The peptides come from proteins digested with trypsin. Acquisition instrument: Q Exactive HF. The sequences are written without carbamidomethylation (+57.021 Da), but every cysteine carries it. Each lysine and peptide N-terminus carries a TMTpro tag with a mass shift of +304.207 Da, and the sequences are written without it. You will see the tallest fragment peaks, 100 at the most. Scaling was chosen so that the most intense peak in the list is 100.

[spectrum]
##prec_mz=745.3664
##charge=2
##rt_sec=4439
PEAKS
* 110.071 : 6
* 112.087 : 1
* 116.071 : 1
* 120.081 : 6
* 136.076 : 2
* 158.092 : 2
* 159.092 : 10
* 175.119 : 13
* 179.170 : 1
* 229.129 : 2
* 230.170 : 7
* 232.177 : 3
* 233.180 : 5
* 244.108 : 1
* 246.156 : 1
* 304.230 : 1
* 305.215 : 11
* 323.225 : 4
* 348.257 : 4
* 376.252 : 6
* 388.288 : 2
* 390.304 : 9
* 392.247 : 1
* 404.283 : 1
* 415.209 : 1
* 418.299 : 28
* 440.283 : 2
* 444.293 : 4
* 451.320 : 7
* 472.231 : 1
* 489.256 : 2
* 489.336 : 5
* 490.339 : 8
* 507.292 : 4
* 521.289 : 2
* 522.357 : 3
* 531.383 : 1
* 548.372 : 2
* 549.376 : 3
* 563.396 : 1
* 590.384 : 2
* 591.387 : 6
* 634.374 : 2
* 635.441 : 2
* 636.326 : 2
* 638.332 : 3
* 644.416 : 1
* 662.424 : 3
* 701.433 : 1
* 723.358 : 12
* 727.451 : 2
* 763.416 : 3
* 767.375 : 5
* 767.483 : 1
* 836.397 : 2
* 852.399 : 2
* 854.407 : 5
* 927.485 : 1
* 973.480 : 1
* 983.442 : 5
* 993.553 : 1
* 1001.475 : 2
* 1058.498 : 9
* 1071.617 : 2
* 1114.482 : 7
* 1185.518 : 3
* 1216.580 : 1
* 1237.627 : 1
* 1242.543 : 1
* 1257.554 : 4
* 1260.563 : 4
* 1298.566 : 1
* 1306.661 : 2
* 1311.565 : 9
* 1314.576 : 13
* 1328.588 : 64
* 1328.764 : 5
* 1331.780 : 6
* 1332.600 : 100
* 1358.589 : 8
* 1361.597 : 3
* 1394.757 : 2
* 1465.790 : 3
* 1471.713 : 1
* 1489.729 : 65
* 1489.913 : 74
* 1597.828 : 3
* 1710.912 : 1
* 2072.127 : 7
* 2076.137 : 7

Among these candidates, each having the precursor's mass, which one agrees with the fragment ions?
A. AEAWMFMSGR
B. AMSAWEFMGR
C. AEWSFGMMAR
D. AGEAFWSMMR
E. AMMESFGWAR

Option E: AMMESFGWAR.

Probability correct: 99%
Fragment ions: 175.119 -> y1; 246.156 -> y2; 489.256 -> y4; 636.326 -> y5; 723.358 -> y6; 852.399 -> y7; 983.442 -> y8; 1114.482 -> y9; 376.252 -> b1; 507.292 -> b2; 638.332 -> b3; 767.375 -> b4; 854.407 -> b5; 1001.475 -> b6; 1058.498 -> b7; 158.092 -> y1-NH3; 229.129 -> y2-NH3; 415.209 -> y3-NH3; 472.231 -> y4-NH3; 836.397 -> b5-H2O; 348.257 -> a1; 973.480 -> a6; 1489.729 -> prec; 112.087 -> imm(R-NH3); 120.081 -> imm(F); 159.092 -> imm(W); 305.215 -> tag ion